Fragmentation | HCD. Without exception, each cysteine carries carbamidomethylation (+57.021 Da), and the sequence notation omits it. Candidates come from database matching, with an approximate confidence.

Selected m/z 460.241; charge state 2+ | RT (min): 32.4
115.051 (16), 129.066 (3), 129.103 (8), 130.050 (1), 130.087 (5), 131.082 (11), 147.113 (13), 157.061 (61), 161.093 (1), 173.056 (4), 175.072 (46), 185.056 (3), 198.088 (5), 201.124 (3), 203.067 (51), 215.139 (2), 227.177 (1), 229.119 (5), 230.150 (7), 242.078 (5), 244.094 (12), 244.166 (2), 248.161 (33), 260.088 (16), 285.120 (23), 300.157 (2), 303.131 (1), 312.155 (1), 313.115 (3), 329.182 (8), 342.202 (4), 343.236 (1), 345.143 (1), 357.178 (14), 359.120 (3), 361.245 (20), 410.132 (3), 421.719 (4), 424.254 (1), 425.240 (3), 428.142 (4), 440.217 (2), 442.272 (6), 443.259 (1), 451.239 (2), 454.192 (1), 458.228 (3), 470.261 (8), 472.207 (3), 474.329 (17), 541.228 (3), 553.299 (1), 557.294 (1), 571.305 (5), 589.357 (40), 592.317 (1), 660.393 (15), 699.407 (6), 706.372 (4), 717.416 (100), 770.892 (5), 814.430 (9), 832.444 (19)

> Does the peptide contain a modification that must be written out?
No, nothing to report.

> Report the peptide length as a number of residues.
It has 9 residues.

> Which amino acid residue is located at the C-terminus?
Lysine (K).

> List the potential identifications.
#1 SDGADLLTK 99%

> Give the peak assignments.
717.416: y7+; 203.067: b2+; 175.072: a2+; 589.357: y5+; 248.161: y2+; 361.245: y3+; 832.444: y8+; 474.329: y4+; 260.088: b3+; 660.393: y6+; 357.178: GADL internal; 147.113: y1+; 244.094: DGA internal; 814.430: y8-H2O+; 129.103: y1-H2O+; 230.150: y2-H2O+; 699.407: y7-H2O+; 242.078: b3-H2O+; 130.087: y1-NH3+; 229.119: DL internal; 428.142: b5-H2O+; 342.202: DLL internal; 173.056: DG internal; 313.115: b4-H2O+; 129.066: GA internal; 185.056: b2-H2O+; 541.228: b6-H2O+; 359.120: DGAD internal; 201.124: DL-CO internal; 215.139: LT internal; 300.157: ADL internal; 451.239: precursor-H2O++; 343.236: y3-H2O+; 227.177: LL internal

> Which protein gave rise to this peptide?
Cyclin-dependent kinase 16 (CDK16, Q00536), residues 417 to 425.

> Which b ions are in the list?
b2 and b3.